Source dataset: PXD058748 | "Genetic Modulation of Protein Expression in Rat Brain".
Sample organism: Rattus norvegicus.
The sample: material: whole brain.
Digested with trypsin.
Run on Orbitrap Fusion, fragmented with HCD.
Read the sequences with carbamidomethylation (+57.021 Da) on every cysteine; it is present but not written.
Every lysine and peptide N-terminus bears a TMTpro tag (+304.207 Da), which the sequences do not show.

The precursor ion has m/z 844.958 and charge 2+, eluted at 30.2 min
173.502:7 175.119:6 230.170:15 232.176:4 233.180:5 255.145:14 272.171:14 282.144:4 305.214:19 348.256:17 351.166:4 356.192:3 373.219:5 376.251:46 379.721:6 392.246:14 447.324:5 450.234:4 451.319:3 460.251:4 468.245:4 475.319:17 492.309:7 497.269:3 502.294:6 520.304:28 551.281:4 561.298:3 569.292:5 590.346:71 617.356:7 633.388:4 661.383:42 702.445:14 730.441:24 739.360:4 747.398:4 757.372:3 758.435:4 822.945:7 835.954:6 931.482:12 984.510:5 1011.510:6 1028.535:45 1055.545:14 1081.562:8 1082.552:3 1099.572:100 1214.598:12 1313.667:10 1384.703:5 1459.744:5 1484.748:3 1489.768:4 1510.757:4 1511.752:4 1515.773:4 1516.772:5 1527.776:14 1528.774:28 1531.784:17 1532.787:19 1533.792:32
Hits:
  AVDAPPSSVTSTPR	99%
Modifications: only the fixed ones; Formula: C66[13C]7H122N18[15N]2O25; Intensity explained: 63%; Backbone bonds with an ion: 11 of 13; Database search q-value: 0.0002; Source protein: Similar to CLIP-170-related protein (Predicted) (Clip3, A6J9W1); Protein's organism: Rattus norvegicus; Order taken from the database: P6-S7, S8-V9
Fragment annotation:
1099.572,y(11)
590.346,b(3)
376.251,b(1)
1028.535,y(10)
661.383,b(4)
730.441,a(5)
305.214,tag ion
348.256,a(1)
475.319,b(2)
255.145,y(2)-NH3
272.171,y(2)
1214.598,y(12)
931.482,y(9)
1313.667,y(13)
1081.562,y(11)-H2O
835.954,parent-H2O²⁺
1011.510,y(10)-NH3
175.119,y(1)
447.324,a(2)
569.292,internal-PPSSVT
373.219,y(3)
282.144,internal-PPS
633.388,a(4)
468.245,internal-PPSSV
460.251,y(4)
747.398,y(7)
758.435,b(5)
356.192,y(3)-NH3
1082.552,y(11)-NH3
561.298,y(5)